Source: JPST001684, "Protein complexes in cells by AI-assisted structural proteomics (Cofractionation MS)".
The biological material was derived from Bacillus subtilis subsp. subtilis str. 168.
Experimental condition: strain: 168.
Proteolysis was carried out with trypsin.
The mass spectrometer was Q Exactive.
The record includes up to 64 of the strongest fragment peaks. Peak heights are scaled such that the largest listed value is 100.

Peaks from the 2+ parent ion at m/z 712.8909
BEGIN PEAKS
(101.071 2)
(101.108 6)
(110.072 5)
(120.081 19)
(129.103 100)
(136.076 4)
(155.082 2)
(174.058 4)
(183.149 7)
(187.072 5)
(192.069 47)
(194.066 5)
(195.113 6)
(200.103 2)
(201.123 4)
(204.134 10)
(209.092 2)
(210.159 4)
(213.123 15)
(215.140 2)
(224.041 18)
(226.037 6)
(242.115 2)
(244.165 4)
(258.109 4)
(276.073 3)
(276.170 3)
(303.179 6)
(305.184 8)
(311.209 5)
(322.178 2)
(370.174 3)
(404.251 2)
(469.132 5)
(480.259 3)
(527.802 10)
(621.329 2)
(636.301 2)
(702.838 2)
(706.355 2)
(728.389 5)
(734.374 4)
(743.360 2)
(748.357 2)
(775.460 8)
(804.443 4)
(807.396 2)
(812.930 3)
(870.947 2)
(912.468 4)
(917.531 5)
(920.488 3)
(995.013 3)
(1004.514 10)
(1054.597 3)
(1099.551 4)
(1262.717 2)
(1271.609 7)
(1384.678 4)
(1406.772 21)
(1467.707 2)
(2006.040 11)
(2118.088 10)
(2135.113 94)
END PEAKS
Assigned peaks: y2+ +GK (204.134), y3+ +T (305.184), y4+ +V (404.251), y8+ (804.443), y9+ +L (917.531), y10+ +H (1054.597), y10++ (527.802), b2+ +EG (187.072), b3+ +A (258.109), b6+ +LHL (621.329), b8+ +DA (807.396), b9+ +L (920.488), y1-H2O+ (129.103), imm(K) (101.108), imm(H) (110.072)
Best match: EGALHLDALTVTGK [probable, 90%]
Modifications: none; Formula: C62H105N17O21; Theoretical neutral mass: 1423.7671 Da; Error: +0.1 ppm; Share of listed intensity explained: 30%; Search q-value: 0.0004; Residues whose order the peaks leave open: E1-G2, D7-A8, G13-K14